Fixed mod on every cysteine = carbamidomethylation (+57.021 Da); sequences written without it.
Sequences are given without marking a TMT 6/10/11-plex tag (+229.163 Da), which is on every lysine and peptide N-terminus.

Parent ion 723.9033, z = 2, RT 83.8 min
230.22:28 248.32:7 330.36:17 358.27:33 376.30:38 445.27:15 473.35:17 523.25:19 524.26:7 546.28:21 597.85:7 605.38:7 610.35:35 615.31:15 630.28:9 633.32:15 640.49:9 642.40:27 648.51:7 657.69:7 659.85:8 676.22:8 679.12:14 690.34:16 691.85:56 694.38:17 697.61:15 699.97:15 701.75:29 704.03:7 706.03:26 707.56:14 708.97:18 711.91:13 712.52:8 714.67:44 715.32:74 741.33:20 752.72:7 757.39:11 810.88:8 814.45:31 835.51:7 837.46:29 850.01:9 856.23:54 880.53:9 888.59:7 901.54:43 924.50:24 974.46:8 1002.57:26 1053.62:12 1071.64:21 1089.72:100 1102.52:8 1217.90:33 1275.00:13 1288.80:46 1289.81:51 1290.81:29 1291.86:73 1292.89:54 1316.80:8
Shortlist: {"QSTSGFSFK": "99%"}
Mods: only the fixed ones
Chemical formula: C60[13C]8H105N13[15N]2O19
Matched intensity: 42%
Bonds covered: 8 of 8
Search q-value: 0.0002
From protein: TRF2/HOY1 PH-like domain-containing protein (PAPYR_10708, A0ABQ8U761)
Neutral mass: 1445.792 Da
Order not fixed by the main ion series: none
What each peak is: a1 at 330.36; b1 at 358.27; y1 at 376.30; b2 at 445.27; y2 at 523.25; y2 13C at 524.26; b3 at 546.28; a4 at 605.38; y3 at 610.35; b4-H2O at 615.31; b4 at 633.32; b5 at 690.34; precursor-H2O²⁺ at 715.32; y4 at 757.39; y5 at 814.45; b6 at 837.46; y6 at 901.54; b7 at 924.50; y7 at 1002.57; b8-H2O at 1053.62; b8 or y8-H2O at 1071.64; y8 at 1089.72

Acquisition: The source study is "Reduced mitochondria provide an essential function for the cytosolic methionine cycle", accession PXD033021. The specimen is from Paratrimastix pyriformis. The protein sample was treated with trypsin for digestion. For these measurements the instrument was Orbitrap Fusion and fragmentation was done by CID. Low-resolution MS/MS; allow 0.5 m/z on fragment masses.